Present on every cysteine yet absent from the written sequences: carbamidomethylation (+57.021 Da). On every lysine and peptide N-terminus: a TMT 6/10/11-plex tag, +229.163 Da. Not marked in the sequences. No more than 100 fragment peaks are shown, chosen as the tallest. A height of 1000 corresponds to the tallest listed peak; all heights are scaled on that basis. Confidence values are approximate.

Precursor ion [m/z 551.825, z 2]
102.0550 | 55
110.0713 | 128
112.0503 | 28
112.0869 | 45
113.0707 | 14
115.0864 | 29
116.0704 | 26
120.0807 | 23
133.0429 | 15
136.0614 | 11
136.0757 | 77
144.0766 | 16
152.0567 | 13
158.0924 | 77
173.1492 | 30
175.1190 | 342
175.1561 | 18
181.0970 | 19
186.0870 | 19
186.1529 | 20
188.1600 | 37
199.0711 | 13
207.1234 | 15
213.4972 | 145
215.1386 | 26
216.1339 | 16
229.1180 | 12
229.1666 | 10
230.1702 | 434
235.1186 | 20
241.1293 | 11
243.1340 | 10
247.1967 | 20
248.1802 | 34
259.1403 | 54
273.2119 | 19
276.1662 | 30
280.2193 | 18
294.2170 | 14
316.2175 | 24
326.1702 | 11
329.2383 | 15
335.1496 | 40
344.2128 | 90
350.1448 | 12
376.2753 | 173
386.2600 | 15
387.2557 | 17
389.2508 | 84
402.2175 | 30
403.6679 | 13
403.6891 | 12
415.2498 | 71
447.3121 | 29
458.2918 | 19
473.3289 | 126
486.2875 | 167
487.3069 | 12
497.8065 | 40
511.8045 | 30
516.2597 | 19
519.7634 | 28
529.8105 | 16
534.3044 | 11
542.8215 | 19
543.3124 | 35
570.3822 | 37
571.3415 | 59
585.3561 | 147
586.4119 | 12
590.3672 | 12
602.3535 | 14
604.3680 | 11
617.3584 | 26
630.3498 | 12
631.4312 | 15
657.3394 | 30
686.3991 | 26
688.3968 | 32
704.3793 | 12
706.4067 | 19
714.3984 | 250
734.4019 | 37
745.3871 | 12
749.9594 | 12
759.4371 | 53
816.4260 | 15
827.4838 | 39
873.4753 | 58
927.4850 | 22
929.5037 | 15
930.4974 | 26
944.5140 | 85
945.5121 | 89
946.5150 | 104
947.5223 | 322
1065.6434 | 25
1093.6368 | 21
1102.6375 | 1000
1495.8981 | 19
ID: NAAVELTR
Estimated confidence: confident, 99%
Next best: nothing close
Mods: only the fixed ones | Elemental formula: C44[13C]4H84N13[15N]O15 | Monoisotopic mass: 1101.6345 Da | Explained intensity: 54% | Cleavages seen: 7 of 7 | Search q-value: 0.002 | Source protein: Mothers against decapentaplegic homolog 3 (SMAD3, P84022) | Position in protein: 280-287 | Neutral mass: 1101.635 Da
Peak annotations: {"1102.6375": "parent", "230.1702": "cleaved tag", "175.1190": "y1", "714.3984": "b5", "486.2875": "b3", "585.3561": "b4", "344.2128": "b1", "389.2508": "y3", "158.0924": "y1-NH3", "415.2498": "b2", "102.0550": "immonium E", "259.1403": "y2-NH3", "759.4371": "y7", "112.0869": "immonium R-NH3", "827.4838": "b6", "543.3124": "parent-NH3++", "688.3968": "y6", "276.1662": "y2", "686.3991": "a5", "617.3584": "y5", "316.2175": "a1", "542.8215": "parent-H2O++", "458.2918": "a3", "387.2557": "a2"}

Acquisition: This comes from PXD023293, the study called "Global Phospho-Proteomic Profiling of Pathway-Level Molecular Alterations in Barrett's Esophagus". Species of origin: Homo sapiens. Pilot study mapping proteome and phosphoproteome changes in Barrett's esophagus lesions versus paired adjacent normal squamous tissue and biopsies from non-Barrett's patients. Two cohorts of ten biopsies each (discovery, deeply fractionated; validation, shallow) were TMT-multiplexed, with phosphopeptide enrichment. Experimental condition: material: esophageal biopsy; multiplexed: Barrett's esophagus, paired adjacent normal and non-Barrett's control biopsies. Proteins were cut into peptides with trypsin. Note that the instrument was Q Exactive HF-X. Processing: isotope clusters collapsed and converted to charge 1; other peaks left as measured.